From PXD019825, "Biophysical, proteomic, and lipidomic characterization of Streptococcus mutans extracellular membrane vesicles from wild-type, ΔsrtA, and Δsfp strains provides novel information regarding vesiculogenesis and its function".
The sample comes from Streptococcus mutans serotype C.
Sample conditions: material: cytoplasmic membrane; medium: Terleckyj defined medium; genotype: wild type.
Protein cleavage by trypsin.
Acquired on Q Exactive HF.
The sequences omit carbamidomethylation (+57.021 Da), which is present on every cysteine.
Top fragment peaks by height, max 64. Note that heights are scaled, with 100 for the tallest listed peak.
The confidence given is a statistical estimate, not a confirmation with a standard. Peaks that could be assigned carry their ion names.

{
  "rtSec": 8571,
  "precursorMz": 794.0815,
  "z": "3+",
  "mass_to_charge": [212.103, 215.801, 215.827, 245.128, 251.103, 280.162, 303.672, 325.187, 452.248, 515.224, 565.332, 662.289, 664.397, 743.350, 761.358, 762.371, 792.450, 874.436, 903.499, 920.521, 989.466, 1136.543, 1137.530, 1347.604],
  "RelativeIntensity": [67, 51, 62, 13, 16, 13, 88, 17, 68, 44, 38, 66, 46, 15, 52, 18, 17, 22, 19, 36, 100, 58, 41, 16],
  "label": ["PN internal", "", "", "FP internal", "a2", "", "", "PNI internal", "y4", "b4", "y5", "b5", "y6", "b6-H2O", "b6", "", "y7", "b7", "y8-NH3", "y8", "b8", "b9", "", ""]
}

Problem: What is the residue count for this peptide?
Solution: 20 amino acid residues.

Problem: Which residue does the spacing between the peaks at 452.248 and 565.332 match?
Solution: Spacing 113.084 -> leucine or isoleucine (L/I), residue mass 113.084.

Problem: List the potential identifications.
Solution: DYVHFVLDFPNIQQVISFAK (prob. 99%)

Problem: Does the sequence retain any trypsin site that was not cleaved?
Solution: Count: 0.

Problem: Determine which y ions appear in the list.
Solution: y4, y5, y6, y7 and y8.